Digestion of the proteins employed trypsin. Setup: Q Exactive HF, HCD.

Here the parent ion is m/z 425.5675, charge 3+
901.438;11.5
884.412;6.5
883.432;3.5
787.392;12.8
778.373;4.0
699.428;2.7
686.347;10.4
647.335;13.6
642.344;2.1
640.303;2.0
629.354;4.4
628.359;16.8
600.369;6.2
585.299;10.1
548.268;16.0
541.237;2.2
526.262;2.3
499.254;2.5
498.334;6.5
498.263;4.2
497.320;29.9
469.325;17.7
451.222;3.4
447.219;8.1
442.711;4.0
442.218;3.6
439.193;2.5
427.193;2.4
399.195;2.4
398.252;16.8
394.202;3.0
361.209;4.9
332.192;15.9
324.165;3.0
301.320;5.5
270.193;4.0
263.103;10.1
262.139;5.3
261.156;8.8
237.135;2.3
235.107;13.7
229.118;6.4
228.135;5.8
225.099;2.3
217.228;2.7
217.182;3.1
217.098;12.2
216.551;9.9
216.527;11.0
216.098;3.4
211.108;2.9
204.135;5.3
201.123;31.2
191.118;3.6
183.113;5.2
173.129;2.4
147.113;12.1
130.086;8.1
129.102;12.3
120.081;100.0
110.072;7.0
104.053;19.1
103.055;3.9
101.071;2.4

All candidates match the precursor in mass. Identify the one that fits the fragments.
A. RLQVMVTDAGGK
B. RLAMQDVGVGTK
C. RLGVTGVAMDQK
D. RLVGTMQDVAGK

Result: A, RLQVMVTDAGGK. Matching the b and y ions to the spectrum gives 12 for A, 2 for B, 2 for C and 3 for D.

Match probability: 0.99
Assigned peaks: 101.071 immonium Q | 104.053 immonium M | 129.102 y(1)-H2O | 130.086 y(1)-NH3 | 147.113 y(1) | 191.118 b(3)-NH3 2+ | 204.135 y(2) | 261.156 y(3) | 270.193 b(2) | 332.192 y(4) | 398.252 b(3) | 447.219 y(5) | 469.325 a(4) | 497.320 b(4) | 548.268 y(6) | 600.369 a(5) | 628.359 b(5) | 647.335 y(7) | 778.373 y(8)
Likely also present: FDLNTTSHVDK, 3+, precursor 426.21. Ions: 262.139 y(2) | 263.103 b(2) | 361.209 y(3) | 498.263 y(4) | 585.299 y(5) | 686.347 y(6) | 787.392 y(7) | 901.438 y(8)